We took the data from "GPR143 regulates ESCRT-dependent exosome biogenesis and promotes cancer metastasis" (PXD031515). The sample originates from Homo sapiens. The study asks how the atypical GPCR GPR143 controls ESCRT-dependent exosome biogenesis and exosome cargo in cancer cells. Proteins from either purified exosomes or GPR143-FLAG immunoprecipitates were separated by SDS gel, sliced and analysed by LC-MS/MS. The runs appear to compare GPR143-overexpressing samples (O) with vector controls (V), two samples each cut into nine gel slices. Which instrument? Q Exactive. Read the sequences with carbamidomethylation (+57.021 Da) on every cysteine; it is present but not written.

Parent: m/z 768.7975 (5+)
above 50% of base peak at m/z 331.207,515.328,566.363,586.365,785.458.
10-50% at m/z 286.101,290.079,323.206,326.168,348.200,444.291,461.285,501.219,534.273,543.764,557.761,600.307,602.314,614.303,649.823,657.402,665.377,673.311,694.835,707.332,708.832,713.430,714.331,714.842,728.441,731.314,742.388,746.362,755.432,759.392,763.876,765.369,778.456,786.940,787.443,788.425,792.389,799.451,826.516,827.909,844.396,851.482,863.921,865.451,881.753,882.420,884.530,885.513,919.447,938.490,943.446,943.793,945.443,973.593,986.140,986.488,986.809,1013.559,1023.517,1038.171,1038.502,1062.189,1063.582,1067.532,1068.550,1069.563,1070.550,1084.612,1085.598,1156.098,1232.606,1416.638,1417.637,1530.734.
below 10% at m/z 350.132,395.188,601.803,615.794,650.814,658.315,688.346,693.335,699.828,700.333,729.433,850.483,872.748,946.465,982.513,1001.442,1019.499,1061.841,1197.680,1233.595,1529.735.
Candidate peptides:
- PLHLGFLCEYDALPGIGHACGHNLIAEVGAAAALGVR: 99%
Precursor mass error: +2.9 ppm; Species: Homo sapiens; Residues the ladder does not order: P1-H3, G5-F6, P14-L24, G35-R37
Peaks accounted for:
  290.079 internal CE
  331.207 y3
  348.200 b3
  350.132 internal YDA
  444.291 y4
  461.285 b4
  515.328 y5
  534.273 b9++
  586.365 y6
  615.794 b10++
  657.402 y7
  665.377 b6
  673.311 b11++
  699.828 b12-H2O++
  700.333 b12-H2O++ isotope
  708.832 b12++
  728.441 y8
  729.433 y8 isotope
  765.369 b13++
  778.456 b7
  785.458 y9
  881.753 b24+++
  884.530 y10
  919.447 b25+++
  938.490 b8
  986.140 b27+++
  986.488 b27+++ isotope
  986.809 b27+++ 2nd isotope
  1013.559 y11
  1038.171 b29+++
  1038.502 b29+++ isotope
  1061.841 b30+++
  1062.189 b30+++ isotope
  1067.532 b9
  1068.550 b9 isotope
  1069.563 b9 2nd isotope
  1070.550 y22-NH3++
  1084.612 y12
  1085.598 y12 isotope
  1156.098 y24++
  1197.680 y13
  1416.638 b12
  1417.637 b12 isotope
  1529.735 b13
  1530.734 b13 isotope